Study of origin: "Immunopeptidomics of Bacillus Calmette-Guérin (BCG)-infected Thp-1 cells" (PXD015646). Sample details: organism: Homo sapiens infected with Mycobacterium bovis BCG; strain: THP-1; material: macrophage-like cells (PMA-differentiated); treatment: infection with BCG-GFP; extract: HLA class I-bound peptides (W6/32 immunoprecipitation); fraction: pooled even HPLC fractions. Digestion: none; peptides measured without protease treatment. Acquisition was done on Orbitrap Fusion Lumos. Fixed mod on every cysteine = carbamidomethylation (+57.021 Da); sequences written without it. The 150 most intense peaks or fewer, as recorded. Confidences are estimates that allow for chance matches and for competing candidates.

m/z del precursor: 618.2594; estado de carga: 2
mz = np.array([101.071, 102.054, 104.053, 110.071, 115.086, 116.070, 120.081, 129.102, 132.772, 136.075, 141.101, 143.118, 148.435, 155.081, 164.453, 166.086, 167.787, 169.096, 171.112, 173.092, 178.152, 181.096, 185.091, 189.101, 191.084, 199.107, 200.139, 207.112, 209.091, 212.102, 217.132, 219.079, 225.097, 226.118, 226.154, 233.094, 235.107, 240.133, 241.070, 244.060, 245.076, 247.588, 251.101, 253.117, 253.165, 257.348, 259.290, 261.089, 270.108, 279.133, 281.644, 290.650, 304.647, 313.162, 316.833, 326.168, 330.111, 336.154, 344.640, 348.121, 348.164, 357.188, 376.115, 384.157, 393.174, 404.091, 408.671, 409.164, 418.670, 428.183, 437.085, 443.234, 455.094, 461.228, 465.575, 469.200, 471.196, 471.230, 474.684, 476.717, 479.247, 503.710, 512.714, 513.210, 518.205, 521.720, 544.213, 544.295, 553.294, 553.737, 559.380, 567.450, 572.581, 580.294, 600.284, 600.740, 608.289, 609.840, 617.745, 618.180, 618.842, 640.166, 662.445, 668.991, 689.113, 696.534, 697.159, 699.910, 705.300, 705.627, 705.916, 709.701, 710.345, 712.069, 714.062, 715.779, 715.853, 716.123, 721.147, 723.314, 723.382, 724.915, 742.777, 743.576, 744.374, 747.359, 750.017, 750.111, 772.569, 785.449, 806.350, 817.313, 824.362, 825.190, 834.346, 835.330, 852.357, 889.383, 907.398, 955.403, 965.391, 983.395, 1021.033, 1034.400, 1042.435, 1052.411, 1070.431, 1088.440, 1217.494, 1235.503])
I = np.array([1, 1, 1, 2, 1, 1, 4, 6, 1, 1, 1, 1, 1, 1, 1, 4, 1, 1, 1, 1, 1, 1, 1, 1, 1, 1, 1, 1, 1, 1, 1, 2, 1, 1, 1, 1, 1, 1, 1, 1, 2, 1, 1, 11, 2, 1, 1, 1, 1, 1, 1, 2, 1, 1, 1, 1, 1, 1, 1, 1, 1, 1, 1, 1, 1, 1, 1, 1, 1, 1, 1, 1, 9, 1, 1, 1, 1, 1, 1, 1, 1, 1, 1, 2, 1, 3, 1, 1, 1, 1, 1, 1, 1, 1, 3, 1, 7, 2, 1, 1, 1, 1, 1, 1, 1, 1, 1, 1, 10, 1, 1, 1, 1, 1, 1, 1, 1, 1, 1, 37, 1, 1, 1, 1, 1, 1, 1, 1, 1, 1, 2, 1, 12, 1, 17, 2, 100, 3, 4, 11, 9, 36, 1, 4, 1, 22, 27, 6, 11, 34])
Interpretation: EARNHDEMSF
Chance of being right: 0.99
Mods: none
Chemical formula: C50H74N16O19S
Calculated monoisotopic mass: 1234.5037 Da
Matched intensity: 75%
Backbone bonds with an ion: 8 of 9
Source protein: Intersectin-2 (ITSN2, Q9NZM3)
Protein positions: 769-778
Fragment assignments: [(102.054, "a1"), (104.053, "imm(M)"), (110.071, "imm(H)"), (120.081, "imm(F)"), (166.086, "y1"), (173.092, "a2"), (191.084, "int(MS-CO)"), (219.079, "int(MS)"), (233.094, "int(EM-CO)"), (235.107, "y2-H2O"), (245.076, "int(DE)"), (253.117, "y2"), (261.089, "int(EM)"), (304.647, "b5++"), (330.111, "int(EMS-H2O)"), (348.121, "int(EMS)"), (357.188, "b3"), (376.115, "int(DEM)"), (384.157, "y3"), (443.234, "a4"), (471.230, "b4"), (479.247, "int(ARNH)"), (553.737, "y9++"), (580.294, "a5"), (608.289, "b5"), (705.300, "b6-H2O"), (723.314, "b6"), (824.362, "a7"), (834.346, "b7-H2O"), (835.330, "b7-NH3"), (852.357, "b7"), (955.403, "a8"), (965.391, "b8-H2O"), (983.395, "b8"), (1042.435, "a9"), (1052.411, "b9-H2O"), (1070.431, "b9"), (1235.503, "precursor")]